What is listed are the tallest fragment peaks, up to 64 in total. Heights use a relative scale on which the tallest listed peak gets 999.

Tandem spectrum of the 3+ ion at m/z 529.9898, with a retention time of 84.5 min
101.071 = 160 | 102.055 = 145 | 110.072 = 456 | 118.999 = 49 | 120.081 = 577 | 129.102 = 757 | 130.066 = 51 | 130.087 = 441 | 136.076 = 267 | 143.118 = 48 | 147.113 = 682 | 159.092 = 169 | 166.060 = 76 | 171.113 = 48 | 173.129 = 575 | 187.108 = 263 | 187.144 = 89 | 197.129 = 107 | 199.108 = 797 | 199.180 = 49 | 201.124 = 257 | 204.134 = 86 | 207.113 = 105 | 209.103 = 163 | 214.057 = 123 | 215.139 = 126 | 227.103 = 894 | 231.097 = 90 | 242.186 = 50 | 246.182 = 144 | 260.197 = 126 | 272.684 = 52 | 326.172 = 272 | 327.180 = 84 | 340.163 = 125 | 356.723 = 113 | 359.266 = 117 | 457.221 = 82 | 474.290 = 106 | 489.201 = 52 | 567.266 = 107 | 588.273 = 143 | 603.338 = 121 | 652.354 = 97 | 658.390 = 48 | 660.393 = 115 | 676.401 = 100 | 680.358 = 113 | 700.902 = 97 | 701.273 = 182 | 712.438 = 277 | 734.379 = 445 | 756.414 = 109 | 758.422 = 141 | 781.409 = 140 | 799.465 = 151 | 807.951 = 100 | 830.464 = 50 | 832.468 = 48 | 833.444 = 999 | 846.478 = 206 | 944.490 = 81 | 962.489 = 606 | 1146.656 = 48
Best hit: TVLKSFLSPNQILK 0.99
Elemental formula: C74H126N18O20 | Monoisotopic mass: 1586.9396 Da | Mass error: +5.0 ppm | Share of listed intensity explained: 34% | Cleavages seen: 8 of 13 | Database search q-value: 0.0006 | Protein: ATP synthase peripheral stalk subunit OSCP, mitochondrial (Atp5po, Q9DB20) | Residues: 159-172 | Species: Mus musculus | Precursor neutral mass: 1586.948 Da | Residues the ladder does not order: T1-V2, L3-K4, S5-F6, P9-Q11
Ion assignments:
y1-H2O: 129.102
y1: 147.113
imm(F): 120.081
a2: 173.129
y1-NH3: 130.087
y6: 712.438
b2: 201.124
imm(Q): 101.071
y7: 799.465
y2: 260.197
PNQ internal: 340.163
y6++: 356.723
b6: 676.401
y3++: 187.144
y2-H2O: 242.186
y10: 1146.656
b6-H2O: 658.390

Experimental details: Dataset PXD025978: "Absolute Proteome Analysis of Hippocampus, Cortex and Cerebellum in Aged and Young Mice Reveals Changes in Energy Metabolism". In terms of species, the sample is from Mus musculus. Sample conditions: strain: C57BL/10J; extract: SDS lysate, MED FASP LysC and trypsin digest. Peptides were generated by digestion with trypsin. Mass spectrometer: Q Exactive HF. Fragmentation method: HCD.